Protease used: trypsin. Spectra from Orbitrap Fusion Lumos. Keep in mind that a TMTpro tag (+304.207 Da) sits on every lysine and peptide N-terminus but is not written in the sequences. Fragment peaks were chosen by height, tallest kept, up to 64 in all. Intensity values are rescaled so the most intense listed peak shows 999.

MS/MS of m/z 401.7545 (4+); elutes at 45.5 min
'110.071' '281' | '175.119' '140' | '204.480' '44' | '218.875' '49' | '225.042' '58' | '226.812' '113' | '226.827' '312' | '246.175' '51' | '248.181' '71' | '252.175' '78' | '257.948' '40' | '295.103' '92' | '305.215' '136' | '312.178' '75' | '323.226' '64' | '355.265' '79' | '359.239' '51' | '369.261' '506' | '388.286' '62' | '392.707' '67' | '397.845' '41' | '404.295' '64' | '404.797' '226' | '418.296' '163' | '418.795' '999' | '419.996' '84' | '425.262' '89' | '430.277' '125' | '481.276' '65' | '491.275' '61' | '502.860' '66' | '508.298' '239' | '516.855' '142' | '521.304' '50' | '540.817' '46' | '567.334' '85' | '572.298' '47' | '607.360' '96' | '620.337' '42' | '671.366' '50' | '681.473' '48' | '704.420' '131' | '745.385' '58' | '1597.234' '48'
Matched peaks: [(175.119, "y1"), (312.178, "y2"), (425.262, "y3"), (572.298, "y4"), (671.366, "y5"), (369.261, "b1^2"), (418.795, "b2^2"), (516.855, "b4^2"), (508.298, "y4-CH4SO"), (704.420, "y6-CH4SO"), (110.071, "H immonium"), (305.215, "tag ion")]
Top candidate: KVPVM(ox)IHR (99%)
Modifications: oxidation on M5 | Error: -0.0 ppm | Explained intensity: 52% | Bond coverage: 7 of 7 | Observed mass: 1602.989 Da | Residues whose order the peaks leave open: none